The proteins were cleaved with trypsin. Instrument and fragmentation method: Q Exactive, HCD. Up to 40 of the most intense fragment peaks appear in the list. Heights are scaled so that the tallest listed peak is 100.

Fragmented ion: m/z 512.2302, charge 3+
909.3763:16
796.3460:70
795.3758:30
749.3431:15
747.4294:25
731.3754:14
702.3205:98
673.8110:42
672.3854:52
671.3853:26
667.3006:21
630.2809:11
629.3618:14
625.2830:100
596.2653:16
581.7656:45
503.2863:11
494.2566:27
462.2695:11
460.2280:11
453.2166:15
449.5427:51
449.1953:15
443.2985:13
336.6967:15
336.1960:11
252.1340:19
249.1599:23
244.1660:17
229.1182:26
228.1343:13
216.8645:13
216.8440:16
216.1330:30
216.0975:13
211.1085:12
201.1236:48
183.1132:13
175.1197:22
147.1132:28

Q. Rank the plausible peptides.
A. MGPSGGEGLEC(+57.02)ERR
Certainty: firm
Other candidates: -

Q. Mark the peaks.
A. 625.2830 is y(11)^2+, 702.3205 is y(13)^2+, 449.5427 is y(12)^3+, 581.7656 is y(10)^2+, 673.8110 is y(12)^2+, 175.1197 is y(1), 749.3431 is y(5), 460.2280 is y(7)^2+